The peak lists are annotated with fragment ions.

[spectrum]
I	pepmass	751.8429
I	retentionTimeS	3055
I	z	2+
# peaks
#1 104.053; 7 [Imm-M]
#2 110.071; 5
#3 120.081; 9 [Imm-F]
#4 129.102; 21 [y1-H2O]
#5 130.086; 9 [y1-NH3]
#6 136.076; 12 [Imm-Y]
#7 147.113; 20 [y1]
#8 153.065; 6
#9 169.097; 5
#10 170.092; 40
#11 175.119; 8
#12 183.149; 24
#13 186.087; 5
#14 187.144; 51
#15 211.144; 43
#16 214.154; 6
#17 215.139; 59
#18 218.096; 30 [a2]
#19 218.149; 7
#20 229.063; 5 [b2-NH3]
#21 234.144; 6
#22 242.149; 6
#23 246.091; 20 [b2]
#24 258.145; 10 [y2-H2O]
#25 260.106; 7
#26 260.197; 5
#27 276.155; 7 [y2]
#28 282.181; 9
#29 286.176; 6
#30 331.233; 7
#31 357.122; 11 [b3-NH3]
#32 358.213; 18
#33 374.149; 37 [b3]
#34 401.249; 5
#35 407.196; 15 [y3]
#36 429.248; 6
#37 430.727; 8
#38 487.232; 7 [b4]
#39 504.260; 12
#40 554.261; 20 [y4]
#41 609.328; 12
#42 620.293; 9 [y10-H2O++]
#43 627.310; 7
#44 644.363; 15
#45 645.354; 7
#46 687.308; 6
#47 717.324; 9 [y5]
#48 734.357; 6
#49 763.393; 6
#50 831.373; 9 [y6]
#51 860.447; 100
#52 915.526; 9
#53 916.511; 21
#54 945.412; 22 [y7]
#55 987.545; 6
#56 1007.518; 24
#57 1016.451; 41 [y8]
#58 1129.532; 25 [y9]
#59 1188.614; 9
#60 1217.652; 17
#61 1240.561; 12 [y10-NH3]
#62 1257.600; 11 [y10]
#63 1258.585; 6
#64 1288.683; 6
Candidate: NMQLANNYFMEK
ID confidence: 99%
Lower-ranked matches: none close
Formula: C65H99N17O20S2; Calculated mass: 1501.6694 Da; Intensity explained: 38%; Backbone bonds with an ion: 10 of 11; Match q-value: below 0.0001; Measured neutral mass: 1501.671 Da; Order not shown by the fragments: N1-M2
Another precursor seems to contribute: TLAPLFPASSNAVSK, 2+, precursor 751.91. Ions: 215.14 b2 | 234.14 y2 | 286.18 b3 | 763.39 y8 | 860.45 y9 | 1007.52 y10 | 1217.65 y12 | 1288.68 y13

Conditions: Derived from Maribacter sp. MAR_2009_72. Sample conditions: strain: MAR_2009_72 (DSM 29384); material: cells; medium: HaHa_100V with 0.3 g/L casamino acids; treatment: galactose; dose: 2 g/L; time: harvest at OD600 0.25. The peptides result from digestion with trypsin. Acquisition details: instrument Q Exactive HF, fragmentation HCD.